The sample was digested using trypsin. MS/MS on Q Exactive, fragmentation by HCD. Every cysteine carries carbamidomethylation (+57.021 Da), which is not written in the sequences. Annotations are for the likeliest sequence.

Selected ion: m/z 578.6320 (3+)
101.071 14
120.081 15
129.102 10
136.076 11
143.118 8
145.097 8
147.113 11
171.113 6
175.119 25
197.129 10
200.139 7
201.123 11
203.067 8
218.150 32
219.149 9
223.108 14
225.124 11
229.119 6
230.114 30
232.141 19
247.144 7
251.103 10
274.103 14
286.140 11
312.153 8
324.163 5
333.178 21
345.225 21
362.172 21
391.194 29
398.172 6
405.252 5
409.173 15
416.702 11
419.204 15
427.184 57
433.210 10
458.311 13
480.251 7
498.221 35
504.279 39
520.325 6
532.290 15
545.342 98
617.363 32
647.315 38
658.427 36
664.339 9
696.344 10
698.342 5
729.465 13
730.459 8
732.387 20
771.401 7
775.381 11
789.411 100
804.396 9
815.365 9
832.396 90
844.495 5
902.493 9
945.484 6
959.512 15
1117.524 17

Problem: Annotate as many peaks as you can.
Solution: y1+ (175.119) | y3+ (391.194) | y4+ (504.279) | y5+ (617.363) | y6+ (732.387) | y7+ (789.411) | y8+ (902.493) | y9+ (959.512) | b3+ (419.204) | b4+ (532.290) | b5+ (647.315) | b5++ (324.163) | b6+ (775.381) | b7+ (832.396) | b7++ (416.702) | b8+ (945.484) | b10+ (1117.524) | y7-H2O+ (771.401) | b7-NH3+ (815.365) | a7+ (804.396) | int(GL-CO) (143.118) | int(GL) (171.113) | int(LS) (201.123) | int(DL) (229.119) | int(LGD) (286.140) | Q immonium (101.071) | F immonium (120.081)

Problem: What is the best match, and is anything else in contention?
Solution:
1) RFDLDQGLGDLLSER (99%)

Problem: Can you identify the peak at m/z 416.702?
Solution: m/z 416.702 is b7++: the first 7 residues (RFDLDQG), charge 2+.

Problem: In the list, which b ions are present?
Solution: b3, b4, b5, b6, b7, b8 and b10.